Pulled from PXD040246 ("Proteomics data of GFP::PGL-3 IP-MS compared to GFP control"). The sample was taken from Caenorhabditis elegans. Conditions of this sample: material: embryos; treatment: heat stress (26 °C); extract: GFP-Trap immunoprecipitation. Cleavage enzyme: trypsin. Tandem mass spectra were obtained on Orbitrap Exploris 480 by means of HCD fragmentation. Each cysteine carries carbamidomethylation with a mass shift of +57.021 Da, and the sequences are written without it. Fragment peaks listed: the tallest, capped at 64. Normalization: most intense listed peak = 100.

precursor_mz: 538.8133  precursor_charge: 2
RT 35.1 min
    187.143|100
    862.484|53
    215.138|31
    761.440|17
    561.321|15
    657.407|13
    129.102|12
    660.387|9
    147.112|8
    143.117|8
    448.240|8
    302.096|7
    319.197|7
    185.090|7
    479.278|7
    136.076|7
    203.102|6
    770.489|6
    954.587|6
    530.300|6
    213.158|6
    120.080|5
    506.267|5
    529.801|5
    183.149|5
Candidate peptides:
1. TLTTVLETAK (0.99)
Molecular formula: C47H85N11O17 | Monoisotopic mass: 1075.6125 Da | Mass error: -0.4 ppm | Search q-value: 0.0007 | Order taken from the database: T1-L2, T8-A9
Assigned peaks: y1-18 (129.10) | y1 (147.11) | TT-18 internal (185.09) | a2 (187.14) | TT internal (203.10) | VL internal (213.16) | b2 (215.14) | y3 (319.20) | y4 (448.24) | y9-18^2 (479.28) | p-18^2 (529.80) | p-17^2 (530.30) | y5 (561.32) | y6 (660.39) | y7 (761.44) | y8 (862.48)